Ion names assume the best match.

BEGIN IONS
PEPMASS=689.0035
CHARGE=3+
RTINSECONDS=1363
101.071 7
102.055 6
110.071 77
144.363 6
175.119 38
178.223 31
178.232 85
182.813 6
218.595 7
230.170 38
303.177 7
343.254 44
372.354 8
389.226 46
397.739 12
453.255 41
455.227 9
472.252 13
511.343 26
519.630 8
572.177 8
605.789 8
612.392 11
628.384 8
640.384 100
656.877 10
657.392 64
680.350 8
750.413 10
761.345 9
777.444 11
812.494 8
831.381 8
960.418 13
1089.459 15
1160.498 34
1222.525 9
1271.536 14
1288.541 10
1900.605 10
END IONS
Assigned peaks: 175.119 -> y1 +R; 472.252 -> y4 +PAE; 831.381 -> y7 +AC[+57.0215]Q; 960.418 -> y8 +E; 1089.459 -> y9 +E; 1160.498 -> y10 +A; 343.254 -> b1 +[+229.1629]-L; 511.343 -> b3 +PA; 640.384 -> b4 +E; 777.444 -> b5 +H; 389.226 -> b5²⁺; 453.255 -> b6²⁺ +Q; 455.227 -> y4-NH3; 1271.536 -> y11-NH3; 612.392 -> a4; 101.071 -> imm. Q; 102.055 -> imm. E; 110.071 -> imm. H; 230.170 -> tag ion
Proposed peptides:
* [+229.1629]-LPAEHQAEEAC[+57.0215]QPAER - near certain, 99%
Modifications: a TMT 6/10/11-plex tag on the N-terminus and carbamidomethylation on C11
Precursor error: -0.5 ppm
Intensity explained: 62%
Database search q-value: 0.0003
Protein match: Lipopolysaccharide-responsive and beige-like anchor protein (Lrba, A0A0G2JYR4)
Location: 1136-1151
Residues whose order the peaks leave open: P2-A3, A10-Q12, P13-E15

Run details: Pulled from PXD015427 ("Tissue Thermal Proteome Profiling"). Organism: Rattus norvegicus. Enzymatic digestion was performed using trypsin. The spectra come from Q Exactive, and fragmentation was by HCD.